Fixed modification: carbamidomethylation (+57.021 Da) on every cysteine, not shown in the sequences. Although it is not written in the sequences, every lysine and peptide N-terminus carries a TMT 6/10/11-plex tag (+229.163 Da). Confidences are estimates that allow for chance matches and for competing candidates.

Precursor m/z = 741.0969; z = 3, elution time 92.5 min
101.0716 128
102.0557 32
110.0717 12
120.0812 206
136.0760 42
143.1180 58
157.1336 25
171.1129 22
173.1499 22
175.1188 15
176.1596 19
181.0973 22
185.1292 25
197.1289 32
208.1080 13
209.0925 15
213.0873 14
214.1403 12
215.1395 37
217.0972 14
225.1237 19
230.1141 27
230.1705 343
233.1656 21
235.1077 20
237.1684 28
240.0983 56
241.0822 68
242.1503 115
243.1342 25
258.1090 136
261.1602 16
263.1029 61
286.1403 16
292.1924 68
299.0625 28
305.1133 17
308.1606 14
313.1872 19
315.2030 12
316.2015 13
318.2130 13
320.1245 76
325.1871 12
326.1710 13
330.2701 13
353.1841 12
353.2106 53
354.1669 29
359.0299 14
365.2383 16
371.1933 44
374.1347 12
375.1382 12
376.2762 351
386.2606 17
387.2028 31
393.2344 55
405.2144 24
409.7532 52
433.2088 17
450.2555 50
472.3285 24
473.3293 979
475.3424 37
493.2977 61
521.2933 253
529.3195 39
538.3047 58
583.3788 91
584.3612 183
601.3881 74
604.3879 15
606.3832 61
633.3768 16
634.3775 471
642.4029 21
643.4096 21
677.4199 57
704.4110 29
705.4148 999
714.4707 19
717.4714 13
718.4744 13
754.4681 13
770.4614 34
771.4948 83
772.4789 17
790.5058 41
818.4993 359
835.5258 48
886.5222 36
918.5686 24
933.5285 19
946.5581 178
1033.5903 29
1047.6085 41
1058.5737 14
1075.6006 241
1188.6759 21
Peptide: YGALALQEIFDGIQPK - firm, 99%
Chemical formula: C98[13C]8H167N21[15N]2O28
Precursor mass error: +5.8 ppm
Matched intensity: 85%
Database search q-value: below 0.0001
Protein: Exportin-2 (Cse1l, Q9ERK4)
Organism: Mus musculus
Measured neutral mass: 2220.269 Da
Marked peaks: 705.41 -> b_5, 473.33 -> y_2, 634.38 -> b_4, 818.50 -> b_6, 376.28 -> y_1, 230.17 -> intact tag, 521.29 -> b_3, 1075.60 -> b_8, 120.08 -> imm(F), 584.36 -> y_3-NH3, 946.56 -> b_7, 258.11 -> int. QE, 101.07 -> imm(Q), 242.15 -> int. LQ, 583.38 -> y_3-H2O, 771.49 -> y_5, 320.12 -> int. FDG, 601.39 -> y_3, 606.38 -> a_4, 493.30 -> a_3, 263.10 -> int. FD, 143.12 -> int. GI-CO, 677.42 -> a_5, 240.10 -> int. QE-H2O, 393.23 -> b_1, 450.26 -> b_2, 371.19 -> int. LQE, 136.08 -> imm(Y), 1047.61 -> a_8, 790.51 -> a_6, 215.14 -> int. EI-CO, 886.52 -> y_6, 102.06 -> imm(E), 1033.59 -> y_7, 237.17 -> y_2^2+, 230.11 -> int. QE-CO, 185.13 -> int. AL, 243.13 -> int. EI, 157.13 -> int. AL-CO, 918.57 -> a_7, 171.11 -> int. GI, 1188.68 -> b_9, 233.17 -> int. IF-CO, 235.11 -> int. FD-CO, 313.19 -> int. ALQ, 714.47 -> y_4, 225.12 -> int. EI-H2O, 433.21 -> int. IFDG, 365.24 -> a_1, 286.14 -> int. DGI, 261.16 -> int. IF, 1058.57 -> b_8-NH3, 754.47 -> y_5-NH3, 353.18 -> int. LQE-H2O
Probably co-isolated: DALLQYLEQQALEVK (3+, m/z 740.43): 475.34 -> y_2, 529.32 -> b_3, 604.39 -> y_3, 642.40 -> b_4, 717.47 -> y_4, 770.46 -> b_5, 933.53 -> b_6

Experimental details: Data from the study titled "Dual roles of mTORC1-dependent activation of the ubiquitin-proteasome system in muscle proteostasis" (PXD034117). Organism(s): Mus musculus. The sample: material: skeletal muscle. enzyme=trypsin. What were the spectra measured on? Q Exactive HF.